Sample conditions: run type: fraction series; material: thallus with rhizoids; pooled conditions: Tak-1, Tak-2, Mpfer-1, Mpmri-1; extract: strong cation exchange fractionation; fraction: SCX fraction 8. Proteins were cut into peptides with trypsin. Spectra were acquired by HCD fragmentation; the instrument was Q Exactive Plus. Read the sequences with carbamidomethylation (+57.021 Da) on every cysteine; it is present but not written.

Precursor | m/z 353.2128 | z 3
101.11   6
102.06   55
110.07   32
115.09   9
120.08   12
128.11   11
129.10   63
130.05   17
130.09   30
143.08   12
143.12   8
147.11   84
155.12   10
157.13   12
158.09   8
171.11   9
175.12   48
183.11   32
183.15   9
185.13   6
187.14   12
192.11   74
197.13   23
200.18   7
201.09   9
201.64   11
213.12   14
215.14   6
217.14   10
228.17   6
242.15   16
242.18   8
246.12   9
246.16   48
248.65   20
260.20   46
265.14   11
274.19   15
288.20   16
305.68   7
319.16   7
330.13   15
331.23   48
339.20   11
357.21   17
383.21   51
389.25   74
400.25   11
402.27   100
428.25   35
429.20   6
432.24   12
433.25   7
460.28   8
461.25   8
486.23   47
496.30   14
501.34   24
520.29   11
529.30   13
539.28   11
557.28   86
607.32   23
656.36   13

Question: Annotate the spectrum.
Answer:
147.11 → y1 +K
260.20 → y2 +L
331.23 → y3 +A
402.27 → y4 +A
201.64 → y4^2
501.34 → y5 +V
228.17 → b2 +KV
357.21 → b3 +E
428.25 → b4 +A
656.36 → b6 +EV
129.10 → y1-H2O
130.09 → y1-NH3
242.18 → y2-H2O
339.20 → b3-H2O
539.28 → b5-H2O
101.11 → a1
200.18 → a2
400.25 → a4
242.15 → internal-VAA
330.13 → internal-EAE
429.20 → internal-VEAE
102.06 → imm E

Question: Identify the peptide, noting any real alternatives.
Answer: KVEAEVAALK - 0.99

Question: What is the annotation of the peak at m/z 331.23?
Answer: m/z 331.23 corresponds to y3, i.e. the last 3 residues (ALK), charge 1+.